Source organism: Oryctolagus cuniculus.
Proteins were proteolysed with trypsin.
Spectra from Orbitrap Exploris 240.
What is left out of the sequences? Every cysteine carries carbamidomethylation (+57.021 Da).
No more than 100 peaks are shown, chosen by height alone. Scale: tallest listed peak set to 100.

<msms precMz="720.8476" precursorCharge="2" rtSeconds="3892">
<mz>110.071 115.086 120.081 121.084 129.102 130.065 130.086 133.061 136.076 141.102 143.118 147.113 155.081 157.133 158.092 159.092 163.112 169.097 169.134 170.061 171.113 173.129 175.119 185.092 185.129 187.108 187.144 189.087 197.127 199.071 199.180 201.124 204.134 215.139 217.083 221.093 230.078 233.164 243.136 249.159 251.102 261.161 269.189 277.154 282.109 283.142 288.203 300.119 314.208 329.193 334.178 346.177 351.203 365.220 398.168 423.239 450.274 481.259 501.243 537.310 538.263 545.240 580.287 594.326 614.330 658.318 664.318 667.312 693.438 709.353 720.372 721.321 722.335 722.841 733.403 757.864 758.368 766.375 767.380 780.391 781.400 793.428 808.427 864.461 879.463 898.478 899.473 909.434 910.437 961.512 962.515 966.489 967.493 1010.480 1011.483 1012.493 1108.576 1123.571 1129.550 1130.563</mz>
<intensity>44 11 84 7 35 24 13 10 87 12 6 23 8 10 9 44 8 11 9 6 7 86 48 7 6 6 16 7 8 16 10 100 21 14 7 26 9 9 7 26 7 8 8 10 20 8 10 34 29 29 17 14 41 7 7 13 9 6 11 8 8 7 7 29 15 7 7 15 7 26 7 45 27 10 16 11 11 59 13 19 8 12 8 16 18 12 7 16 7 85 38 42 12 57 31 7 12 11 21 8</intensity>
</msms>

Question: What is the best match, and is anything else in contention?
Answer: DTTITEIEDTFR
Estimated confidence: secure, 99%
Other candidates: none found

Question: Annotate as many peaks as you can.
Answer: 120.08 [imm. F]; 1010.48 [y8]; 175.12 [y1]; 300.12 [b3-H2O]; 1011.48 [y8 iso1]; 780.39 [y6]; 199.07 [b2-H2O]; 909.43 [y7]; 667.31 [y5]; 423.24 [y3]; 1123.57 [y9]; 158.09 [y1-NH3]; 781.40 [y6 iso1]; 538.26 [y4]; 217.08 [b2]; 910.44 [y7 iso1]; 1012.49 [y8 iso2]; 121.08 [imm. F iso1]; 189.09 [a2]

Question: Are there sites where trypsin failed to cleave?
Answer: No site was missed.

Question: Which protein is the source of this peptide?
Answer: V-type proton ATPase subunit F (ATP6V1F, G1T6S6), residues 42 to 53.